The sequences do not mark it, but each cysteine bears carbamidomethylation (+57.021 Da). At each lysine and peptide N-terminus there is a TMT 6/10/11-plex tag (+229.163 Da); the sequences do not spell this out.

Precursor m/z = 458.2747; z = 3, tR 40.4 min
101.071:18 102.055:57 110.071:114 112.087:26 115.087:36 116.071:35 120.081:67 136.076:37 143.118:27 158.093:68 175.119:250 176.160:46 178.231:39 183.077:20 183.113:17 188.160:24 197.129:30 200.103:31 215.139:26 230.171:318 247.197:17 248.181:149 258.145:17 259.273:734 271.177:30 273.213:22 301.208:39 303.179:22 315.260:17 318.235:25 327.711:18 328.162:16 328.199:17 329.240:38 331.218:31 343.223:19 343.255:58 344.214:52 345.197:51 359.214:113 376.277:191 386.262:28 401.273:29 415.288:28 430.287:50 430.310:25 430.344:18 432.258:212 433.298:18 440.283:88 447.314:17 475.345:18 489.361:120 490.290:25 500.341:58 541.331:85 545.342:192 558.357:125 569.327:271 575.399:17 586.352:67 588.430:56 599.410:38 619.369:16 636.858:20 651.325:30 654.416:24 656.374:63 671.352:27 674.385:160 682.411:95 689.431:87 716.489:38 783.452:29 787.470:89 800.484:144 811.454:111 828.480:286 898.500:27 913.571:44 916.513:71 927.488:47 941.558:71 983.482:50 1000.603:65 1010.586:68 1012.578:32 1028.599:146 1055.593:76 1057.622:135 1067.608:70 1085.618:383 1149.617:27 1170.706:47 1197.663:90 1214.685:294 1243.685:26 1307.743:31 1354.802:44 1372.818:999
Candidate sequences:
- AREIEISGIR - near certain
Modified residues: only the fixed ones
Formula: C56[13C]4H106N17[15N]O18
Intensity explained: 57%
Bonds covered: 9 of 9
Protein match: Probable N-acetyl-LL-diaminopimelate aminotransferase (dapX, P16524)
Protein's organism: Bacillus subtilis
Measured neutral mass: 1371.802 Da
Peak identities:
mz,ion
102.06,immonium E
112.09,immonium R-NH3
158.09,y1-NH3+
175.12,y1+
230.17,tag ion
258.15,ISG internal
271.18,y2-NH3+
273.21,a1+
301.21,b1+
328.20,y3-NH3+
432.26,y4+
440.28,b2-NH3+
545.34,y5+
558.36,a3+
569.33,b3-NH3+
586.35,b3+
656.37,y6-H2O+
674.39,y6+
682.41,b4-NH3+
787.47,y7+
800.48,a5+
811.45,b5-NH3+
828.48,b5+
898.50,y8-H2O+
913.57,a6+
916.51,y8+
941.56,b6+
1000.60,a7+
1010.59,b7-H2O+
1028.60,b7+
1055.59,y9-NH3+
1057.62,a8+
1067.61,b8-H2O+
1085.62,b8+
1372.82,parent+

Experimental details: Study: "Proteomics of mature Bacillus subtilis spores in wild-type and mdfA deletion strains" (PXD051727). Species of origin: Bacillus subtilis PY79. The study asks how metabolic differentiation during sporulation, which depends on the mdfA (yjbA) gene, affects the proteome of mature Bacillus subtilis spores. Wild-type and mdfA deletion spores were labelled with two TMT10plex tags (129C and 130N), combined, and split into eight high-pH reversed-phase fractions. Sample details: strain: PY79; material: mature spores; extract: high pH reversed-phase peptide fraction; fraction: 3. Proteins were cut into peptides with trypsin. Source instrument: Orbitrap Fusion.